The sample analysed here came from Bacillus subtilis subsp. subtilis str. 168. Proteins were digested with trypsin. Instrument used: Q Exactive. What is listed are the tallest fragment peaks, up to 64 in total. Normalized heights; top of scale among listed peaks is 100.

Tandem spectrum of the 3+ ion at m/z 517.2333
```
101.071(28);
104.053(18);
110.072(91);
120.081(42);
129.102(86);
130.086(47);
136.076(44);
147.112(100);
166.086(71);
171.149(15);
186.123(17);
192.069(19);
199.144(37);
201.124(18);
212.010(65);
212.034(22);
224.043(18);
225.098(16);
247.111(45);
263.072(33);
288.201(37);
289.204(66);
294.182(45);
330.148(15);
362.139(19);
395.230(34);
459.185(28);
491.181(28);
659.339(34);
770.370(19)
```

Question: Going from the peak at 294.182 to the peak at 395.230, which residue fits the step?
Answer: The interval measures 101.048 and matches threonine (T), residue mass 101.048.

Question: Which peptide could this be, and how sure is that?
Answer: {"VM(+15.99)DENSAQTYTFK": "secure"}

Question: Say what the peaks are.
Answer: y1 = 147.112; y1-H2O = 129.102; y1-NH3 = 130.086; y2 = 294.182; b2 = 247.111; Y immonium = 136.076; F immonium = 120.081; y3 = 395.230; y5 = 659.339; internal M(+15.99)D = 263.072; Q immonium = 101.071; b4 = 491.181; y6-NH3 = 770.370; b3 = 362.139; M immonium = 104.053

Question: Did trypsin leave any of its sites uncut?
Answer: It has none.